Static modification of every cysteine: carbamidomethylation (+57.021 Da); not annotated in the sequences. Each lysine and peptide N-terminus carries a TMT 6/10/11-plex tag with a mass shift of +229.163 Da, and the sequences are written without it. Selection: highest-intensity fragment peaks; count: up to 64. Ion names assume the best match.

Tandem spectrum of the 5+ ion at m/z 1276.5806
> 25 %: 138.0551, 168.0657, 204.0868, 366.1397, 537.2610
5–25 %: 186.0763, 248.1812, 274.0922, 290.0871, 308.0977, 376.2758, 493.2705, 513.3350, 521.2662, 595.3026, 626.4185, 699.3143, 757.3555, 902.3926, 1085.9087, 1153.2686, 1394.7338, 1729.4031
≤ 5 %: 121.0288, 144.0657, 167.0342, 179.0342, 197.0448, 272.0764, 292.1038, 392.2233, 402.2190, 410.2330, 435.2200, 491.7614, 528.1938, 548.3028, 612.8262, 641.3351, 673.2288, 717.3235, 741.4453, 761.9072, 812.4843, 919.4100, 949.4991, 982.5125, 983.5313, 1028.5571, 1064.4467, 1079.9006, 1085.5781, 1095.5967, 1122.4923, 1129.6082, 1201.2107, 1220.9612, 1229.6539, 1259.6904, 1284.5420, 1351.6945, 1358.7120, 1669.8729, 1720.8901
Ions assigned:
- 376.28: y1 +K
- 513.34: y2 +H
- 626.42: y3 +I
- 741.45: y4 +D
- 812.48: y5 +A
- 1028.56: y7 +SE
- 1129.61: y8 +T
- 1358.71: y10 +TQ
- 402.22: b2 +GD
- 435.22: b6++
- 982.51: b7 +I
- 491.76: b7++
- 1095.60: b8 +L
- 548.30: b8++
- 612.83: b9++ +E
- 641.34: b10++ +G
- 761.91: b12++ +LQ
- 1669.87: b13 +F
- 138.06: HexNAc fragment
- 144.07: HexNAc fragment
- 168.07: HexNAc-2H2O
- 186.08: HexNAc-H2O
- 204.09: HexNAc
- 274.09: NeuAc-H2O
- 292.10: NeuAc
- 366.14: HexHexNAc
- 528.19: Hex2HexNAc
- 1085.58: Y0+++
- 1153.27: Y1+++
- 1220.96: Y2+++
- 1729.40: Y1++
- 1085.91: Y0+++ 13C
Interpretation: GDTHTQILEGLQFNLTQTSEADIHK with an N-glycan of about 3123 Da, composition not settled, taking the precursor as the M+1 isotope peak (fairly confident)

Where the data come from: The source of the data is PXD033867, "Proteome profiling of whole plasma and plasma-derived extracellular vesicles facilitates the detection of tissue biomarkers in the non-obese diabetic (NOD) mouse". Sample species: Mus musculus. Experimental condition: strain: NOD; fraction: HiRIEF fraction 02. The digestion used trypsin. Which instrument and fragmentation? Q Exactive HF and HCD.